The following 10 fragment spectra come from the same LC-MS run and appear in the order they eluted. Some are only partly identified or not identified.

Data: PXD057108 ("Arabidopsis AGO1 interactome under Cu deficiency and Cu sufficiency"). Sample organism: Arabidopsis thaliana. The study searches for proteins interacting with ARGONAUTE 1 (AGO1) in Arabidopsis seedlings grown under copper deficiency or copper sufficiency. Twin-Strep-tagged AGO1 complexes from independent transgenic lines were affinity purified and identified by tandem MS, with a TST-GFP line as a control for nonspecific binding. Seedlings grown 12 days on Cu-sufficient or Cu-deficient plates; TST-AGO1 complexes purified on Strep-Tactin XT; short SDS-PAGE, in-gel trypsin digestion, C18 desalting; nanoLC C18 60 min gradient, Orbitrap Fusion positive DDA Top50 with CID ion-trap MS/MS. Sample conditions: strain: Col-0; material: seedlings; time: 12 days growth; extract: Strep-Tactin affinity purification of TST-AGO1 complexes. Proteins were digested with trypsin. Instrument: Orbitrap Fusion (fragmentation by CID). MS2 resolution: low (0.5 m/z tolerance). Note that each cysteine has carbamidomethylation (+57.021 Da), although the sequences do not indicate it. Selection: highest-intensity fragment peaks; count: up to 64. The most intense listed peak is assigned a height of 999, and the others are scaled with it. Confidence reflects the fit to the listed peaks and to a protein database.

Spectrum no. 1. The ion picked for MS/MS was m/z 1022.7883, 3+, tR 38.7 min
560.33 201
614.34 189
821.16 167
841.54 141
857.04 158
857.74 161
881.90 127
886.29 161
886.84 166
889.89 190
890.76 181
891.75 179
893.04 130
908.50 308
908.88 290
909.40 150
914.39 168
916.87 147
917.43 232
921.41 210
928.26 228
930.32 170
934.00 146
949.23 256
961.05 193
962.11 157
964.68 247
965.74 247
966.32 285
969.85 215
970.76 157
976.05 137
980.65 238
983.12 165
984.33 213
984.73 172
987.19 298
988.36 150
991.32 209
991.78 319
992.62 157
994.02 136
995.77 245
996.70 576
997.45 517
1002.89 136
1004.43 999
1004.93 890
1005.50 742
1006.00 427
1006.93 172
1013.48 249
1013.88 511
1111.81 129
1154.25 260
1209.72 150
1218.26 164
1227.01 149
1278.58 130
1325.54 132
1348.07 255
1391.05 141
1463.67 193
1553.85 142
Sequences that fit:
#1 FHSMEKPQFDHQNSSGSNYDDLTPQR isolated at M+1	0.40
Measured neutral mass: 3065.343 Da (M+1 peak)
Fragment matches:
614.34: y5
841.54: y15^2
1111.81: b19^2
1348.07: y23^2
1391.05: y24^2
1553.85: y14

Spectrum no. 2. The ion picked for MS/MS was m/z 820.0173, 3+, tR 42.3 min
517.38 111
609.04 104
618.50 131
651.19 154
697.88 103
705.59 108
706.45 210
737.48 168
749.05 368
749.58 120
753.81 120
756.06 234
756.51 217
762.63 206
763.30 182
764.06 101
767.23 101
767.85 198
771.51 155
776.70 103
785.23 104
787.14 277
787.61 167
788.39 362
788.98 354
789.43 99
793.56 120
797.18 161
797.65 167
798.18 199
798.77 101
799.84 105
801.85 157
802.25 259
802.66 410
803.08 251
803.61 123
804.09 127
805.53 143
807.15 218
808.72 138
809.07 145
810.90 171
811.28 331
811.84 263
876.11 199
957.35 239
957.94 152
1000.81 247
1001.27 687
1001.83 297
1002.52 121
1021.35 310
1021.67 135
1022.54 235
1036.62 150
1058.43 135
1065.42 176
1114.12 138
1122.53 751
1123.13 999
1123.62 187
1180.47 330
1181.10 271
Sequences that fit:
#1 VDN(+0.98)GASYDYGDNKGFSSYPSEGK	0.55
#2 VDNGASYDYGDN(+0.98)KGFSSYPSEGK	0.30
Too few site-determining ions to place the modification firmly.
Measured neutral mass: 2457.030 Da
Fragment matches under the best match:
517.38: y5
749.05: y21^3
767.23: y7
802.66: b15^2
876.11: y16^2
957.35: y17^2
1001.27: y9 or y18^2
1036.62: y19^2
1058.43: y10
1122.53: y21^2
1180.47: y22^2

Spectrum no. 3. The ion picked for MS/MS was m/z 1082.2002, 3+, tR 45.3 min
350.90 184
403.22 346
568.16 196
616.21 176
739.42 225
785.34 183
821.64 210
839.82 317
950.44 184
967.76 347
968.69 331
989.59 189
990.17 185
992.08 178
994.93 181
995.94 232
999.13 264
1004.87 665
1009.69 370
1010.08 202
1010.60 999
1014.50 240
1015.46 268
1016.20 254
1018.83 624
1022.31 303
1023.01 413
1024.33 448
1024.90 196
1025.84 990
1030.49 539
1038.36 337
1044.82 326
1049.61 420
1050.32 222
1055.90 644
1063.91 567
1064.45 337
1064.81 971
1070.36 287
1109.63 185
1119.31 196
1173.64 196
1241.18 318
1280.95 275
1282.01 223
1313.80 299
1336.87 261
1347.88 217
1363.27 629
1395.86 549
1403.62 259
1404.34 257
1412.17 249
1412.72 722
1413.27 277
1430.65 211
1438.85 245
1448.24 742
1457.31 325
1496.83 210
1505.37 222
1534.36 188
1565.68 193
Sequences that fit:
#1 ESPAAVQ(+0.98)TSSDVKVAENGSVAKPVTGDVVANGC	0.25
#2 ESPAAVQTSSDVKVAEN(+0.98)GSVAKPVTGDVVANGC	0.15
Too few site-determining ions to place the modification firmly.
Measured neutral mass: 3243.579 Da
Fragment matches under the best match:
403.22: y4-H2O
785.34: b8
1010.60: y31^3
1015.46: b21^2
1023.01: b32^3
1173.64: b12
1280.95: y26^2
1313.80: b27^2
1336.87: y27-H2O^2
1363.27: b28^2
1403.62: b29-H2O^2
1412.72: b29^2
1430.65: y29^2
1448.24: b30^2
1505.37: b31^2

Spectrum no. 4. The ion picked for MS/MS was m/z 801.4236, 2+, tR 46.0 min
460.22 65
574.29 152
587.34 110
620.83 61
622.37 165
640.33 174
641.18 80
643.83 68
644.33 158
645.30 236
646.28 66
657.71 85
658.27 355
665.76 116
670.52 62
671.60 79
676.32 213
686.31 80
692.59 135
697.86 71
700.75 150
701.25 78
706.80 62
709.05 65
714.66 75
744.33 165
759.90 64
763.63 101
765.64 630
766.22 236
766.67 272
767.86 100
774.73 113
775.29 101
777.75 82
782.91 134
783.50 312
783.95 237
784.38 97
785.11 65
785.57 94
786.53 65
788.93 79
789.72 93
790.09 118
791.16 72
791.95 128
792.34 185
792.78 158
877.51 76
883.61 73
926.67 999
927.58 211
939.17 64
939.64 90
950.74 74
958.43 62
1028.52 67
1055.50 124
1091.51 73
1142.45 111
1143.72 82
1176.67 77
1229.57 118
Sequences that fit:
#1 ATVTSSEPALANLEAK	0.99
Bonds covered: 7 of 15 | Measured neutral mass: 1600.833 Da
Fragment matches:
574.29: y5
645.30: y6
646.28: y6 M+1
658.27: b7-H2O
665.76: y13^2
676.32: b7
765.64: y15^2
792.34: precursor-H2O^2
926.67: y9
927.58: y9 M+1
1028.52: b11
1055.50: y10
1142.45: b12 or y11
1229.57: y12

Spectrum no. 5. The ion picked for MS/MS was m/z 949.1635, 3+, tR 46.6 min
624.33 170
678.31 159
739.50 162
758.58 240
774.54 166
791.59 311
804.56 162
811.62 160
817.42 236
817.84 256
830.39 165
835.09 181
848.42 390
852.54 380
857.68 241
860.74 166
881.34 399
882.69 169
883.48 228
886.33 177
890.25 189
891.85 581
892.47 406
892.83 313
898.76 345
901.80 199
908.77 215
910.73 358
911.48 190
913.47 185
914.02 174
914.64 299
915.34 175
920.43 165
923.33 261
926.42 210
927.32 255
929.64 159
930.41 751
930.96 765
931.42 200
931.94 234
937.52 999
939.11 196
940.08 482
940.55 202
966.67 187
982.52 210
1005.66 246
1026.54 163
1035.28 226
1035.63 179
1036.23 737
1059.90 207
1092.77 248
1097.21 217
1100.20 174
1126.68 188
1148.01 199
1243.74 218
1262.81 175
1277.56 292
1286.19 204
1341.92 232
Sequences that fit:
#1 QFGGGSKLPLPEEQNEKTNLTSLSAAK isolated at M+1	0.55
Measured neutral mass: 2844.469 Da (M+1 peak)
Fragment matches:
817.42: y15^2
920.43: b17^2
930.96: y17^2
1005.66: y10
1035.63: y19^2
1262.81: y12

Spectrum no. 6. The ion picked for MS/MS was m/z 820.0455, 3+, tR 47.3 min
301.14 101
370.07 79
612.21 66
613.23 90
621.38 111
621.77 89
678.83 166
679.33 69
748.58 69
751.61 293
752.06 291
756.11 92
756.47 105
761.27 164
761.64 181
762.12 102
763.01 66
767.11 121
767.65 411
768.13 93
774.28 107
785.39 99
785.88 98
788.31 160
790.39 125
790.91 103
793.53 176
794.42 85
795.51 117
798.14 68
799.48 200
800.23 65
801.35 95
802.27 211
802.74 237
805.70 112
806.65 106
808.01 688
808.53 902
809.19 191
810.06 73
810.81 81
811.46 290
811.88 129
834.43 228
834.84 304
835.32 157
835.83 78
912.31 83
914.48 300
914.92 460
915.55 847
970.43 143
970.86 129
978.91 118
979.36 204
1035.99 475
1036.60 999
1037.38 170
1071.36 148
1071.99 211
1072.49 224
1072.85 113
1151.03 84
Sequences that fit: unidentified
Measured neutral mass: 2457.115 Da

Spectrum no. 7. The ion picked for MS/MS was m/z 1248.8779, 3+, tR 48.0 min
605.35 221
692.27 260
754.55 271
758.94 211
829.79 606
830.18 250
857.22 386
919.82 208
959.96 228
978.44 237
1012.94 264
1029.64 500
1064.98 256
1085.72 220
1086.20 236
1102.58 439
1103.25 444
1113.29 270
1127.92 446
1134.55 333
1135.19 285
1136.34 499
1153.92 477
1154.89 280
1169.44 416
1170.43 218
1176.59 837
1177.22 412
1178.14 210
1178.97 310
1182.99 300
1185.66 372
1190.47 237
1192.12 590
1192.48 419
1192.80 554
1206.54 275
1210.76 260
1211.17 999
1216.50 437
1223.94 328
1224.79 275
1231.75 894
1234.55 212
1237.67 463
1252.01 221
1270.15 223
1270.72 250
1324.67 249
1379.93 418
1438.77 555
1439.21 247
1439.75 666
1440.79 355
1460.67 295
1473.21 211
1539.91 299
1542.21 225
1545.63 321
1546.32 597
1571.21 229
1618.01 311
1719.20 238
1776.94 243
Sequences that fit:
#1 NTEFYGDEHLGSTTN(+0.98)GNMVHTPATGNYDDSLETR	0.40
#2 NTEFYGDEHLGSTTNGN(+0.98)MVHTPATGNYDDSLETR	0.10
Too few site-determining ions to place the modification firmly.
Measured neutral mass: 3743.612 Da
Fragment matches under the best match:
605.35: y5
919.82: b17^2
1103.25: b20^2
1134.55: y31^3
1153.92: b21^2
1169.44: y10
1170.43: y10 M+1
1177.22: y32^3
1206.54: b10
1211.17: y33^3
1270.15: y24^2
1438.77: y13
1539.91: y14
1545.63: y29^2
1776.94: b33-H2O^2

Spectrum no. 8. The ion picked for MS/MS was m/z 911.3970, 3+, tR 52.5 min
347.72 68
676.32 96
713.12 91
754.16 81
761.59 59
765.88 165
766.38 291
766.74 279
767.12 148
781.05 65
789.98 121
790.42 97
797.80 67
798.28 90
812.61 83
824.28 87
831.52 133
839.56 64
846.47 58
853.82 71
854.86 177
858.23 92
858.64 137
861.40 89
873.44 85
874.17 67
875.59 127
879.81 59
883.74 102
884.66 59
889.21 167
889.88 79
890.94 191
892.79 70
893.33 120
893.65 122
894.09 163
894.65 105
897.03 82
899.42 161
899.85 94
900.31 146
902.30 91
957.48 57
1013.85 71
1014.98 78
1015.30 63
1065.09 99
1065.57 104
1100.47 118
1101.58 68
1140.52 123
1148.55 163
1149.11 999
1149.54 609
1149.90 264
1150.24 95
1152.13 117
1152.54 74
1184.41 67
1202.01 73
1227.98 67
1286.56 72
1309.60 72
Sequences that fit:
#1 VACCGQGAYNGQGVCTPLSTLCSDR isolated at M+1	0.45
Measured neutral mass: 2731.169 Da (M+1 peak)
Fragment matches:
676.32: b6
890.94: b17^2
1149.11: y10
1309.60: y11

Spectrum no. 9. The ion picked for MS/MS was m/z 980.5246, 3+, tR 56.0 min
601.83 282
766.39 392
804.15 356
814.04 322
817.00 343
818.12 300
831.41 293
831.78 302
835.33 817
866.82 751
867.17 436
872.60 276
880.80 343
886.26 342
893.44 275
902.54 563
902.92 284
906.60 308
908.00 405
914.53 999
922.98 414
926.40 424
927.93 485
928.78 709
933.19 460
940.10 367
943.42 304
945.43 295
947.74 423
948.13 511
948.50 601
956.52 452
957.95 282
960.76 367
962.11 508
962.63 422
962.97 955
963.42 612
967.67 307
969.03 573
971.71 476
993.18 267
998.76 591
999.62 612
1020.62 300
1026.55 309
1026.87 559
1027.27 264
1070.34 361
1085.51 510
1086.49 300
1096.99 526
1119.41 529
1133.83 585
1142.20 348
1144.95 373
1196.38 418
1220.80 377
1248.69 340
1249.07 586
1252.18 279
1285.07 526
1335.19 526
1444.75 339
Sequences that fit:
#1 AQATATEQSPGEVVQ(+0.98)KVESPVVVITGASR	0.20
#2 AQATATEQSPGEVVQKVESPVVVITGASR isolated at M+1	0.10
Either deamidation, or the instrument picked a heavier isotope.
Measured neutral mass: 2938.552 Da
Fragment matches under the best match:
814.04: b16^2
835.33: y16^2
927.93: b18^2
971.71: b19^2
998.76: y10
1026.87: y20^2
1070.34: y21^2
1085.51: y11
1086.49: y11 M+1
1119.41: b22^2
1249.07: y24^2
1285.07: y25^2
1335.19: y26^2

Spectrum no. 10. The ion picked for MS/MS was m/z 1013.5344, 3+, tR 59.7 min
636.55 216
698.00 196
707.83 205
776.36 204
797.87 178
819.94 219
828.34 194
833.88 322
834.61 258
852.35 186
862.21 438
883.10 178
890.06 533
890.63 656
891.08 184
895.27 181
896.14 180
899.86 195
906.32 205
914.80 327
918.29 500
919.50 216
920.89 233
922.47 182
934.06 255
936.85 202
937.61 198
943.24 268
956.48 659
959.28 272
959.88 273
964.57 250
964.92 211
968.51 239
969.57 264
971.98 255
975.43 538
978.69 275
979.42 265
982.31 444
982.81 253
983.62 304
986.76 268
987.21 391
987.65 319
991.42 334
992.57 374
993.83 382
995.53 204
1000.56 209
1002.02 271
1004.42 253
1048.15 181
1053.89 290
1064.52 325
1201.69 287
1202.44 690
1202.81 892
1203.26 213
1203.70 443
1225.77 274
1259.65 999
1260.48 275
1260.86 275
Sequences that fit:
#1 VANKYIYDKDIAISAIGPIQDLPDYNK isolated at M+1	0.85
Bonds covered: 7 of 26 | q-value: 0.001 | Measured neutral mass: 3037.581 Da (M+1 peak)
Fragment matches:
698.00: b12^2
833.88: b15^2 or b23^3
890.06: b16^2
914.80: y17^2
971.98: y18^2
992.57: y8
1201.69: b22^2
1202.81: y10
1259.65: y11
1260.48: y11 M+1